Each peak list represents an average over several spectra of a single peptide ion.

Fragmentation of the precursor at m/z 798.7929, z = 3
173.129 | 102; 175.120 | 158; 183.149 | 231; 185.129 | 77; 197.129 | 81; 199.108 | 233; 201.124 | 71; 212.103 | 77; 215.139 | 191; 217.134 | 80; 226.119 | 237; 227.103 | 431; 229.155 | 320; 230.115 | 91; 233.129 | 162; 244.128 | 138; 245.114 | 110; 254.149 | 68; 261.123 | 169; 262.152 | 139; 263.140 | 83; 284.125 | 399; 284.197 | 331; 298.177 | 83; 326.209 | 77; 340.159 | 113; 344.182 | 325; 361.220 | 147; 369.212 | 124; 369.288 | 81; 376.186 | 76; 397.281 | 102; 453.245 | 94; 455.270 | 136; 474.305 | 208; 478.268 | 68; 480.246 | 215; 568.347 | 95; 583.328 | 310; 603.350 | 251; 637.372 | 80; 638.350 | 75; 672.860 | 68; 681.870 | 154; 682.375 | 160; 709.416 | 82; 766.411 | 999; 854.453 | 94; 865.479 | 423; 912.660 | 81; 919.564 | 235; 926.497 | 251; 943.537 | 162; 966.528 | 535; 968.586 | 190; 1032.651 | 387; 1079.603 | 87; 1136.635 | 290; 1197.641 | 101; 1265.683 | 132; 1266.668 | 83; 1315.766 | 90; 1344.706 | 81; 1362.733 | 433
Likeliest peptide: LGILPQSPLLPEGLTVYELVSR [very high]
Mods: none; Formula: C111H184N26O32; Bond coverage: 15 of 21; Order not shown by the fragments: L1-I3, P5-L9
Marked peaks: 173.129 (int. TV-CO); 175.120 (y1); 197.129 (int. LT-H2O); 199.108 (int. PE-CO); 201.124 (int. TV); 215.139 (int. LT); 226.119 (int. PQ); 227.103 (int. PE); 262.152 (y2); 263.140 (int. VY); 284.125 (int. PEG); 284.197 (b3); 298.177 (int. SPL); 361.220 (y3); 369.288 (a4); 397.281 (b4); 474.305 (y4); 603.350 (y5); 672.860 (y12-H2O++); 681.870 (y12++); 682.375 (y12++ M+1); 766.411 (y6); 865.479 (y7); 919.564 (b9); 966.528 (y8); 1032.651 (b10); 1079.603 (y9); 1136.635 (y10); 1265.683 (y11); 1266.668 (y11 M+1); 1315.766 (b13); 1344.706 (y12-H2O); 1362.733 (y12)

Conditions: The sample was taken from Escherichia coli. Fragmentation method: HCD.